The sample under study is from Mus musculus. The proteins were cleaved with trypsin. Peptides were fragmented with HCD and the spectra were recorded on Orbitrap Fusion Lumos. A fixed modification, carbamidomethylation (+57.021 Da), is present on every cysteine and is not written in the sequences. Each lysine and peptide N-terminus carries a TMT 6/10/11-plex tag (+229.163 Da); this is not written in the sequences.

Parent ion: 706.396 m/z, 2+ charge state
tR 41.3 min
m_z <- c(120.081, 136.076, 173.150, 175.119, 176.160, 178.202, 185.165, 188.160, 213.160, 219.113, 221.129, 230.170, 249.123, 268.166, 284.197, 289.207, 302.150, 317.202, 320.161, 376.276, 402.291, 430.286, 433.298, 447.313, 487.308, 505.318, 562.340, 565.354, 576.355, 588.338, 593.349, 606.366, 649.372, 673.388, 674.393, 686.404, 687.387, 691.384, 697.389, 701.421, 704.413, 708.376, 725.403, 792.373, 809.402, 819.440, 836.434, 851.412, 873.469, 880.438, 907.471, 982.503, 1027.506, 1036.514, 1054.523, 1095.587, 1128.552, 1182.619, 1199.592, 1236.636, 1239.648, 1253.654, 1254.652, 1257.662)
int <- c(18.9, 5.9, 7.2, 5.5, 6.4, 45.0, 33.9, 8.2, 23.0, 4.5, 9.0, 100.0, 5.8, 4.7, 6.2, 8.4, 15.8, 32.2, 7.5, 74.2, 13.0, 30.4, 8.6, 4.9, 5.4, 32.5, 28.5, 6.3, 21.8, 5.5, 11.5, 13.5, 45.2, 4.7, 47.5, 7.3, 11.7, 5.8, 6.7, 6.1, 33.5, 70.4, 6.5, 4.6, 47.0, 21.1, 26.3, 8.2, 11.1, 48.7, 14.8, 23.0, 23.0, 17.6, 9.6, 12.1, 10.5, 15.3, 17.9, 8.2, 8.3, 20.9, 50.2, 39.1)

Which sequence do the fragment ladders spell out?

A precursor at m/z 706.396 with charge 2+ means a neutral mass of 1410.777 Da.

y ladder as read from the C-terminus, with water plus a proton (19.018) as the base:
y1 376.276: +357.258 = K(+229.16)
y2 505.318: +129.042 = E
y3 576.355: +71.037 = A
y4 704.413: +128.058 = Q
y5 819.440: +115.027 = D
y6 982.503: +163.063 = Y
y7 1095.587: +113.084 = L/I
Going from the last y ion to the whole peptide (MH+): 316.20 = S with the terminal +229.16

In the b series, reading runs from the N-terminus and begins at a proton (1.007):
b1 317.202: +316.195 = S with the terminal +229.16
b2 430.286: +113.084 = L/I
b3 593.349: +163.063 = Y
b4 708.376: +115.027 = D
b5 836.434: +128.058 = Q
b6 907.471: +71.037 = A
b7 1036.514: +129.043 = E
From the last b ion to the whole peptide (MH+, less water): 357.26 = K(+229.16)

The matching peptide is SLYDQAEK; 1410.776 Da is its calculated mass. The masses do not tell L from I, so that choice is not read from the ladders.

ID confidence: firm, 99%
What each peak is: 136.076 imm(Y) | 230.170 intact tag | 289.207 a1 | 317.202 b1 | 376.276 y1 | 402.291 a2 | 430.286 b2 | 487.308 y2-H2O | 505.318 y2 | 565.354 a3 | 576.355 y3 | 593.349 b3 | 686.404 y4-H2O | 687.387 y4-NH3 | 697.389 prec-H2O^2+ | 704.413 y4 | 708.376 b4 | 819.440 y5 | 836.434 b5 | 907.471 b6 | 982.503 y6 | 1036.514 b7 | 1095.587 y7